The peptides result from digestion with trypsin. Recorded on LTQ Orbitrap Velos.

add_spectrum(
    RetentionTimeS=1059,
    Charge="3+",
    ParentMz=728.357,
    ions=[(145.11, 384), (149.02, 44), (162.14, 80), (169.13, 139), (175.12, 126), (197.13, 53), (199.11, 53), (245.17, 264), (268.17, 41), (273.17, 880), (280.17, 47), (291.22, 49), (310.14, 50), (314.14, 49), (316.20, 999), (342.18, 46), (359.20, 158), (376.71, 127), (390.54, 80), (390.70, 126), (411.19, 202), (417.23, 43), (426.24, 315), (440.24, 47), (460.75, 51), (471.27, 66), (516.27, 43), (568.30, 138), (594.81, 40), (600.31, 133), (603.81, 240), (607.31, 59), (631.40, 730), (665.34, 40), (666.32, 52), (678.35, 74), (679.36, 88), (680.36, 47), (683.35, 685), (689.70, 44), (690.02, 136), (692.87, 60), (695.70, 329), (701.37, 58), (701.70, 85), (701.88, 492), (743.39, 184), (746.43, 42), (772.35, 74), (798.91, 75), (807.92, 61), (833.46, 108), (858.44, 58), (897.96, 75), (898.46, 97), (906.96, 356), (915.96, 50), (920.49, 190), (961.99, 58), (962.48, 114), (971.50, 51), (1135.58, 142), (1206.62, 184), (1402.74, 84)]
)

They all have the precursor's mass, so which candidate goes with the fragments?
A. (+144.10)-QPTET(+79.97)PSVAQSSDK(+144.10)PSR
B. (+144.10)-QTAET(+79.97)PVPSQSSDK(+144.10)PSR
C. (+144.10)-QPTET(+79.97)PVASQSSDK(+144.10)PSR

C ((+144.10)-QPTET(+79.97)PVASQSSDK(+144.10)PSR). How many b and y ions match? 14 for A, 12 for B and 18 for C.

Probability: 99%
Assignments: cleaved tag at 145.11, int PV-CO at 169.13, y1 at 175.12, int PV at 197.13, int PT at 199.11, a1 at 245.17, int PVA at 268.17, b1 at 273.17, y4 2+ at 316.20, y3-NH3 at 342.18, y3 at 359.20, y6 2+ at 417.23, y7 2+ at 460.75, b3 at 471.27, y8-NH3 2+ at 516.27, y9 2+ at 568.30, y10-H2O 2+ at 594.81, b4 at 600.31, y10 2+ at 603.81, y4 at 631.40, b5-H3PO4 at 683.35, y12-H2O 2+ at 692.87, p-H3PO4 3+ at 695.70, y12 2+ at 701.88, y13-H3PO4 2+ at 743.39, y5 at 746.43, y14-H3PO4 2+ at 807.92, y6 at 833.46, y15-H3PO4 2+ at 858.44, y16-H3PO4 2+ at 906.96, y7 at 920.49, y9 at 1135.58, y10 at 1206.62, y12 at 1402.74